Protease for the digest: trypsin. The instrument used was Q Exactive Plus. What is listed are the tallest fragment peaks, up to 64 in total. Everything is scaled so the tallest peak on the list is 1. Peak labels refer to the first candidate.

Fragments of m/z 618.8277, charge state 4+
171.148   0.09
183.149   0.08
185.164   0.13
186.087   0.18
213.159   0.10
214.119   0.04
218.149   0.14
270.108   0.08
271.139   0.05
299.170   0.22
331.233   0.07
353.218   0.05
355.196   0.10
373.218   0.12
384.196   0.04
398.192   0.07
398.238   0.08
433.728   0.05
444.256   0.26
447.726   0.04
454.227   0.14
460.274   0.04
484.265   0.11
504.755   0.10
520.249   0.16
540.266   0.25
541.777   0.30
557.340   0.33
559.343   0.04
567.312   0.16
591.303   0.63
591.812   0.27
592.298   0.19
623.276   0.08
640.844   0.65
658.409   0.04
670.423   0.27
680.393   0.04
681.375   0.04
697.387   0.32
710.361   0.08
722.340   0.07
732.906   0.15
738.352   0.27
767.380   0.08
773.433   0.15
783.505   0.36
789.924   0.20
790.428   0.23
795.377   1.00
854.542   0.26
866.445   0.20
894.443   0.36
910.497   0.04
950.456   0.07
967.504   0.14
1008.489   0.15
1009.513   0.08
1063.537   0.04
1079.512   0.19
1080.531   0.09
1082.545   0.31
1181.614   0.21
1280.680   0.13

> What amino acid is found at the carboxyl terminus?
Lysine (K).

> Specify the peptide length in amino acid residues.
Residues: 23.

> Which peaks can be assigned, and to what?
218.149,y2
331.233,y3
460.274,y4
559.343,y5
658.409,y6
773.433,y7
910.497,y8
484.265,y9²⁺
1082.545,y10
541.777,y10²⁺
1181.614,y11
1280.680,y12
640.844,y12²⁺
697.387,y13²⁺
732.906,y14²⁺
789.924,y15²⁺
520.249,b4
738.352,b6
795.377,b7
398.192,b7²⁺
894.443,b8
447.726,b8²⁺
1008.489,b9
540.266,b10²⁺
710.361,a6
767.380,a7
866.445,a8
185.164,int(IV-CO)
186.087,int(NA)
213.159,int(IV)
214.119,int(VN)
271.139,int(GVN)
299.170,int(NAI)
398.238,int(VNAI)
790.428,y15²⁺ 13C

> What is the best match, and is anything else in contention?
SRFEAFGVNAIVVDGHDVVELAK - 99%
Probable second peptide in the scan: DGPIALILAPTR (2+), giving b3 270.108, y3 373.218, y4 444.256, b5 454.227, y5 557.340, b6 567.312, y6 670.423, b7 680.393, y7 783.505, y8 854.542